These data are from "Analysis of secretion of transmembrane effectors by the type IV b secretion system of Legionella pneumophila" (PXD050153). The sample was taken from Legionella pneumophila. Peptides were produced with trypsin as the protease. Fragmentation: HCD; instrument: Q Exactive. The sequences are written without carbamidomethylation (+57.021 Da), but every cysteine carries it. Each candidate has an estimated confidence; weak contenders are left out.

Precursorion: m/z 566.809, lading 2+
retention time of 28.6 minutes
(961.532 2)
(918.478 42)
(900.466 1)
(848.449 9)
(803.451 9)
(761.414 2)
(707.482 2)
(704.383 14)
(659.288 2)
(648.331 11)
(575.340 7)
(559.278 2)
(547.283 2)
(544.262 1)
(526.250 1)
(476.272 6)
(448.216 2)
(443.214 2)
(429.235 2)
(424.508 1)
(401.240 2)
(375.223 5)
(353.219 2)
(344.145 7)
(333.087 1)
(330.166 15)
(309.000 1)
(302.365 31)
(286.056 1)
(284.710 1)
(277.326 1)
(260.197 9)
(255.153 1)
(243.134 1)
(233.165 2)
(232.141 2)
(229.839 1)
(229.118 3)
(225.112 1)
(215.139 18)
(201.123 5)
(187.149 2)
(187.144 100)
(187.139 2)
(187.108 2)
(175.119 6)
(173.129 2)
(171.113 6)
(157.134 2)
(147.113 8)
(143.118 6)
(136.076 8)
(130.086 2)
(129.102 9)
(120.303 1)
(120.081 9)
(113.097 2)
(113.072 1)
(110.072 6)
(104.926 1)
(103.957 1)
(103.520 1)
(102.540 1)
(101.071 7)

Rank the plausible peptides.
TLDVEVTDIK 99%

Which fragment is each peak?
129.102 [y1-H2O+], 130.086 [y1-NH3+], 147.113 [y1+], 173.129 [VT-CO internal], 187.144 [a2+], 201.123 [VT internal], 215.139 [b2+], 229.118 [LD internal], 260.197 [y2+], 330.166 [b3+], 344.145 [DVE internal], 375.223 [y3+], 401.240 [a4+], 429.235 [b4+], 443.214 [DVEV internal], 476.272 [y4+], 575.340 [y5+], 704.383 [y6+], 803.451 [y7+], 900.466 [y8-H2O+], 918.478 [y8+]

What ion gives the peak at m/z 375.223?
m/z 375.223 = y3+; the last 3 residues (DIK), charge 1+.

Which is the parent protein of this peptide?
PDZ domain-containing protein (C3928_06665, A0A2S6EZ41), residues 361 to 370 (not unique: other genes encoding it, 5).